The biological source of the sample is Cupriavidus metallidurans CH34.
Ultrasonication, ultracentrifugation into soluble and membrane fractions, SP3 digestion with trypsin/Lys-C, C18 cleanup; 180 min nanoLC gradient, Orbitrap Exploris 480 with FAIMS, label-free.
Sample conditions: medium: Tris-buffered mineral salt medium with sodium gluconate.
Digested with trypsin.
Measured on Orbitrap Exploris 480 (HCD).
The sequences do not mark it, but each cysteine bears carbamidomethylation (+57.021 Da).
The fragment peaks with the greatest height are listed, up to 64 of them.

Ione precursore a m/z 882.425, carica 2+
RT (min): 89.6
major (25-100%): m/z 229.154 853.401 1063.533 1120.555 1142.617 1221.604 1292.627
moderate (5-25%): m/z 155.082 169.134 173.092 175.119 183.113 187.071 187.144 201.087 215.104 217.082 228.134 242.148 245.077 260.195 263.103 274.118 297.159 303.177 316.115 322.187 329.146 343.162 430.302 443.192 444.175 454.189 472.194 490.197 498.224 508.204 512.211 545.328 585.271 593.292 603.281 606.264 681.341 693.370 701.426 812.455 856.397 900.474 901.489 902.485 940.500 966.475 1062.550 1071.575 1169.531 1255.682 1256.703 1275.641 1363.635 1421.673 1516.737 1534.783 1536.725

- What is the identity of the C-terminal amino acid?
  Arginine (R)

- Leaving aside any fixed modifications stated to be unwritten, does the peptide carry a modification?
  No modifications to list.

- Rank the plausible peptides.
  AGVDEATGPLCGSNIFR
Conf.: confident, 99%

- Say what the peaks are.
  1120.555 → y10
1221.604 → y11
1063.533 → y9
1292.627 → y12
853.401 → y7
693.370 → y6
316.115 → int(DEA)
343.162 → b4
175.119 → y1
245.077 → int(DE)
1421.673 → y13
201.087 → int(EA)
1536.725 → y14
228.134 → b3
217.082 → int(DE-CO)
173.092 → int(AT)
966.475 → y8
155.082 → int(GP)
215.104 → int(VD)
322.187 → y2
454.189 → b5-H2O

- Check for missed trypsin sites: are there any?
  No missed sites.